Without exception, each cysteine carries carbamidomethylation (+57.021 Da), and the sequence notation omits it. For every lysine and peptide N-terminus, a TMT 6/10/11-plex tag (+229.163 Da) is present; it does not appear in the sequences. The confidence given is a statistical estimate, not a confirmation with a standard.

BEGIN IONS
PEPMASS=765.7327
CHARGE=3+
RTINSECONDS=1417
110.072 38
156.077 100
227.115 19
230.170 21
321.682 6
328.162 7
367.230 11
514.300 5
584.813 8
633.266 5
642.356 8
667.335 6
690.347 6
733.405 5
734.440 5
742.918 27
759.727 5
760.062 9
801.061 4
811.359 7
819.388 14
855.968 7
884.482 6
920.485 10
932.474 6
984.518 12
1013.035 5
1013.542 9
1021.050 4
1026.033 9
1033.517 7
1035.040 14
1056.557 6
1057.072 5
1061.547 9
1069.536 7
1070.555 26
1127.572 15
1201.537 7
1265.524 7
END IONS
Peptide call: HFQLEQDKPEEQTAH (prob. 0.99)
Modified residues: only the fixed ones
Explained intensity: 77%
Bonds covered: 11 of 14
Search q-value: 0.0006
Protein's organism: Rattus norvegicus
Order not shown by the fragments: L4-E5, Q6-D7, P9-E10
Peak annotations: 110.07 is immonium H, 156.08 is y1, 227.12 is y2, 230.17 is intact tag, 321.68 is b3²⁺, 328.16 is y3, 367.23 is b1, 514.30 is b2, 584.81 is y8²⁺, 642.36 is b3, 742.92 is b8²⁺, 759.73 is precursor-H2O³⁺, 760.06 is precursor-NH3³⁺, 811.36 is y7, 855.97 is b10²⁺, 884.48 is b5, 920.49 is b11²⁺, 984.52 is b12²⁺, 1026.03 is b13-H2O²⁺, 1035.04 is b13²⁺, 1061.55 is b14-H2O²⁺, 1070.56 is b14²⁺, 1127.57 is b7

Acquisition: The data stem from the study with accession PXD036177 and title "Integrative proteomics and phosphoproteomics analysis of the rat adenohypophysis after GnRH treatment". Derived from Rattus norvegicus. Sample conditions: material: adenohypophysis; multiplexed conditions: negative control and GnRH (gonadorelin) treated. The protease used was trypsin. Instrument: Q Exactive HF; fragmentation: HCD.